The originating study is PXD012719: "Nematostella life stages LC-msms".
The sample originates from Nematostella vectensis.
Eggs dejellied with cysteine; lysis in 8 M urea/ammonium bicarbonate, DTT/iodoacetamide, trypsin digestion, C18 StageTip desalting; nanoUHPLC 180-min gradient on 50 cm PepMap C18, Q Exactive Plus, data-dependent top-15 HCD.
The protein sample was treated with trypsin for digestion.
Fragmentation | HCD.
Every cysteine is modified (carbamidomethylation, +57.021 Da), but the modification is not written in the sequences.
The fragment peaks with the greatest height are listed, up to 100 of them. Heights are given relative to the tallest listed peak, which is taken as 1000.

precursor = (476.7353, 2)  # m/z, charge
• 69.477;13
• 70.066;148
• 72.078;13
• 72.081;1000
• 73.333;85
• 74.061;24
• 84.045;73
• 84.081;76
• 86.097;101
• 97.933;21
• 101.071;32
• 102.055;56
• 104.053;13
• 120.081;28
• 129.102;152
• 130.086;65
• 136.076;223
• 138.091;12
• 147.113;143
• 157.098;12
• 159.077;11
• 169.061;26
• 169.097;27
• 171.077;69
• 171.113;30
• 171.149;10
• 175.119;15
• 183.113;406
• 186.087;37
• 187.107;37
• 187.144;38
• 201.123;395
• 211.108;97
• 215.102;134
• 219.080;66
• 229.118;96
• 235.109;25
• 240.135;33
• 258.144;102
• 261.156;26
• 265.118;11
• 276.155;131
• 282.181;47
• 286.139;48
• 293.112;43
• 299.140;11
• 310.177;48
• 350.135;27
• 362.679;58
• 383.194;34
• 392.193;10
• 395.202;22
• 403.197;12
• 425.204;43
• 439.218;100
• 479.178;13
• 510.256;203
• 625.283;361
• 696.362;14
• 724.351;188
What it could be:
  EVVDAYEK, 0.99
Elemental formula: C42H65N9O16
Mass error: +1.2 ppm
Backbone bonds with an ion: 6 of 7
Precursor neutral mass: 951.456 Da
Stretches of unproven order: E1-V2
Explained peaks: 72.081 = Imm-V; 84.045 = Imm-E-H2O; 84.081 = Imm-K-NH3; 102.055 = a(1); 129.102 = y(1)-H2O; 130.086 = y(1)-NH3; 136.076 = Imm-Y; 147.113 = y(1); 187.107 = int. VD-CO; 201.123 = a(2); 211.108 = b(2)-H2O; 215.102 = int. VD; 229.118 = b(2); 235.109 = int. AY; 258.144 = y(2)-H2O; 265.118 = int. YE-CO; 276.155 = y(2); 286.139 = int. VDA; 293.112 = int. YE; 310.177 = b(3)-H2O; 350.135 = int. DAY; 362.679 = y(6) 2+; 425.204 = b(4)-H2O; 439.218 = y(3); 479.178 = int. DAYE; 510.256 = y(4); 625.283 = y(5); 724.351 = y(6)